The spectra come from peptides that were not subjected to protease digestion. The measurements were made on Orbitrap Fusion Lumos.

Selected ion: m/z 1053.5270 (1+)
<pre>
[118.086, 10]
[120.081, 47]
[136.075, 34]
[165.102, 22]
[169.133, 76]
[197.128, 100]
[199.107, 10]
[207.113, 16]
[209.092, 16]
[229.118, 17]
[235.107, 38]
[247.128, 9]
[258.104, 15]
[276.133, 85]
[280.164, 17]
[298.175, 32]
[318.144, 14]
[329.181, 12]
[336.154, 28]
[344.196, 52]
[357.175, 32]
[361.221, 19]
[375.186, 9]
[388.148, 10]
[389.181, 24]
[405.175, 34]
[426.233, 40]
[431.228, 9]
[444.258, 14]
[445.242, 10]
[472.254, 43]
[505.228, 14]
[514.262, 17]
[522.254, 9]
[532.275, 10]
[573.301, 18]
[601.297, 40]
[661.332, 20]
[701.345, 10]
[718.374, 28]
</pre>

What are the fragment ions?
118.09,y1 +V
247.13,y2 +E
375.19,y3 +Q
522.25,y4 +F
718.37,y6 +PV
235.11,b2 +YA
336.15,b3 +T
532.28,b5 +PV
229.12,y2-H2O
357.18,y3-H2O
505.23,y4-NH3
701.35,y6-NH3
514.26,b5-H2O
661.33,b6-H2O
207.11,a2
280.16,internal TPV-H2O
298.18,internal TPV
344.20,internal PVF
405.18,internal FQE
445.24,internal TPVF
472.25,internal PVFQ
601.30,internal PVFQE
120.08,imm F
136.08,imm Y

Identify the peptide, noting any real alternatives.
YATPVFQEV 99%

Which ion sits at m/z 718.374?
m/z: 718.374 | Ion: y6 | Description: the last 6 residues (PVFQEV), charge 1+

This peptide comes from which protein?
Allergin-1 (MILR1, Q7Z6M3, Homo sapiens), residues 313 to 321.